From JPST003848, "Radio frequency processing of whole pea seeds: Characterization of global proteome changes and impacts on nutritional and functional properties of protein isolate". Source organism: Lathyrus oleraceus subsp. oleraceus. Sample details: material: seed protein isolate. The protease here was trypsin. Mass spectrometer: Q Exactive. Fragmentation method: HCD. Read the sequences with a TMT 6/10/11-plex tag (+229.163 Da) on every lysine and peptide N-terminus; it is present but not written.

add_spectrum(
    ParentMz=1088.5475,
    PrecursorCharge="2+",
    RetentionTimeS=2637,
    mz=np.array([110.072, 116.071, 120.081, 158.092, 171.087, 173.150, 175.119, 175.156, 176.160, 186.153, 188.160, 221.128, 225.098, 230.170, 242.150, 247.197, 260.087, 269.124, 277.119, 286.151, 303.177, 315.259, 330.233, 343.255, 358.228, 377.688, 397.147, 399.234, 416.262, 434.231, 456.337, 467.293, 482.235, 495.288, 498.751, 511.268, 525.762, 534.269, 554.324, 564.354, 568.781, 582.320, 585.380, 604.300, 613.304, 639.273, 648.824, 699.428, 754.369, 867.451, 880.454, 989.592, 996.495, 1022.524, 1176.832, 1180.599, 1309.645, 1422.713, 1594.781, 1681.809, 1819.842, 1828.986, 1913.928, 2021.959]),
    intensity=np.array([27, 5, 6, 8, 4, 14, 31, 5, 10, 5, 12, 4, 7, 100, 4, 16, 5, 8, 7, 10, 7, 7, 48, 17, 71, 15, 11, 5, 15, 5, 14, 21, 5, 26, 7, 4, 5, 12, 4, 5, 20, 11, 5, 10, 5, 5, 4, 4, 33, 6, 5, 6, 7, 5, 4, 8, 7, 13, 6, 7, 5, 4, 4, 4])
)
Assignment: QHSGDIEASAASTFEIQR 0.99
Modifications: only the fixed ones; Formula: C89[13C]4H147N26[15N]O33; Calculated mass: 2175.0759 Da; Mass error: +2.1 ppm; Explained intensity: 72%; Cleavages seen: 12 of 17; Source protein: 60S acidic ribosomal protein P3 (KIW84_071542, A0A9D4ZW65); Protein positions: 153-170
Ion assignments:
230.170 cleaved tag
358.228 b1
330.233 a1
754.369 b5
175.119 y1
110.072 imm. H
495.288 b2
467.293 a2
568.781 b9-18^2+
416.262 y3
1422.713 y13
582.320 b3
397.147 internal HSGD
286.151 y2-17
604.300 b10-18^2+
158.092 y1-17
1180.599 y11
1681.809 y16
996.495 b7
277.119 internal FE
303.177 y2
1309.645 y12
225.098 internal HS
1594.781 y15
867.451 b6
120.081 imm. F
260.087 internal SGD
399.234 y3-17
880.454 y7
613.304 b10^2+
1022.524 y9
554.324 a3
242.150 internal IQ
648.824 b11^2+